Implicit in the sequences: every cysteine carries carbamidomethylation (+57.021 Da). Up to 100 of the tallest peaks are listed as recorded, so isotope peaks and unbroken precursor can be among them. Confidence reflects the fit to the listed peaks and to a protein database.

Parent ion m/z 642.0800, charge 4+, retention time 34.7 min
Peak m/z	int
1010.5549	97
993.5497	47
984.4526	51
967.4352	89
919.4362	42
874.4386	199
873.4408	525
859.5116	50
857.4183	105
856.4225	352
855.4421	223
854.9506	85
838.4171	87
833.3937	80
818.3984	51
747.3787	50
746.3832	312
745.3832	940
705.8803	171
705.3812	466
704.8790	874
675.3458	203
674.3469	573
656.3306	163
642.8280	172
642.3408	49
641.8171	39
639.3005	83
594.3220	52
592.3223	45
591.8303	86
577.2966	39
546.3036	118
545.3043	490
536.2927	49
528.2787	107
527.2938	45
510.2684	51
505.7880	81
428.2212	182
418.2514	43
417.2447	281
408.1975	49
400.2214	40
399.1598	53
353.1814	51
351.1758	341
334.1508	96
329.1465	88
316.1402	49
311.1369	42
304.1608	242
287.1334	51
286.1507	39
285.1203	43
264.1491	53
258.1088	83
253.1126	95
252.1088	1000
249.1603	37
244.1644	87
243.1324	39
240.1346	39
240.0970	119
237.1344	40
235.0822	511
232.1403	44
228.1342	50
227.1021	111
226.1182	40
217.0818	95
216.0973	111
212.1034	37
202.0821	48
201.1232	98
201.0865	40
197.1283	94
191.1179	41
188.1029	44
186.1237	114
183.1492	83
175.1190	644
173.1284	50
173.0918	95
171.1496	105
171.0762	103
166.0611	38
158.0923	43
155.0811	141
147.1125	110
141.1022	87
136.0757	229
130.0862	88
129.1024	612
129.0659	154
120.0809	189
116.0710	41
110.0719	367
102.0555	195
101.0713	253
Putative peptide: NHVGKPLLKM(+15.99)DLNSEQAEQLER (confidence 0.99)
Molecular formula: C108H181N33O37S; Error: -4.2 ppm; Share of listed intensity explained: 58%; Source protein: Protein FAM98B (FAM98B, Q52LJ0); Location: 188-209; Protein's organism: Homo sapiens; Precursor neutral mass: 2564.291 Da; Order taken from the database: N1-H2, P6-L8, K9-E15
Peaks accounted for: 101.07 Imm-Q, 102.06 Imm-E, 110.07 Imm-H, 158.09 y1-NH3, 173.09 int(AE-CO), 175.12 y1, 186.12 int(GK), 201.09 int(AE), 202.08 int(NS), 217.08 int(SE), 228.13 int(LN), 235.08 b2-NH3, 237.13 int(HV), 240.10 int(EQ-H2O), 243.13 int(LE), 252.11 b2, 253.11 b2 iso1, 258.11 int(EQ), 264.15 y4-H2O 2+, 286.15 y2-H2O, 287.13 y2-NH3, 304.16 y2, 311.14 int(EQA-H2O), 329.15 int(EQA), 334.15 b3-NH3, 351.18 b3, 400.22 y3-NH3, 408.20 b4, 417.24 y3, 418.25 y3 iso1, 428.22 y7-H2O 2+, 527.29 y4-H2O, 528.28 y4-NH3, 536.29 b5, 545.30 y4, 546.30 y4 iso1, 656.33 y5-H2O, 674.35 y5, 675.35 y5 iso1, 745.38 y6, 746.38 y6 iso1, 859.51 b8, 873.44 y7, 874.44 y7 iso1

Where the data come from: The analysed material came from Homo sapiens. Sample details: material: primary fibroblasts; treatment: untreated control; extract: nuclear protein fraction; method: LC-MS/MS Q Exactive, data-dependent, label-free. Proteins were subjected to digestion with trypsin. Fragmentation was done with HCD.